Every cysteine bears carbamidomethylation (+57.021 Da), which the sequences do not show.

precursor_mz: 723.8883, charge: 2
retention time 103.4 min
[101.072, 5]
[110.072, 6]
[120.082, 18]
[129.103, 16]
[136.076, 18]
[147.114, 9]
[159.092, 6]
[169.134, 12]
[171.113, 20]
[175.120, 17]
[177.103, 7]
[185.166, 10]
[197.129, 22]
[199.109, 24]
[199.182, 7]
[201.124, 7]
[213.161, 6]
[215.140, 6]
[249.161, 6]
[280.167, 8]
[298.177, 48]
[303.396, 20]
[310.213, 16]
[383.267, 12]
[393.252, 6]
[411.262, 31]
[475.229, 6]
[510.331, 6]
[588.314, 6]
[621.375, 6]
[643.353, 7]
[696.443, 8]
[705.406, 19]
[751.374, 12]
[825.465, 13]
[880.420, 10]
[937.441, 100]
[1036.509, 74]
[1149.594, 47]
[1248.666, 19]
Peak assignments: 175.12 [y1], 475.23 [y4], 588.31 [y5], 751.37 [y6], 880.42 [y7], 937.44 [y8], 1036.51 [y9], 1149.59 [y10], 1248.67 [y11], 199.11 [b2], 298.18 [b3], 411.26 [b4], 510.33 [b5], 280.17 [b3-H2O], 393.25 [b4-H2O], 171.11 [a2], 383.27 [a4], 169.13 [int PV-CO], 185.17 [int VL-CO], 197.13 [int PV], 213.16 [int VL], 310.21 [int PVL], 136.08 [imm. Y]
Leading candidate: TPVLVGEYLNGER, probability 0.99
Intensity explained: 76%
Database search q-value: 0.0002
Source protein: Large ribosomal subunit protein mL43 (mRpL43, Q9W1L1)
Position in protein: 74-86
Order not fixed by the main ion series: T1-P2, N10-E12

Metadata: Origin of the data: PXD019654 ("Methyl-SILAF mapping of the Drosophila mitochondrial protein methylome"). The sample was taken from Drosophila melanogaster. Cleaved with trypsin. Ions fragmented via HCD.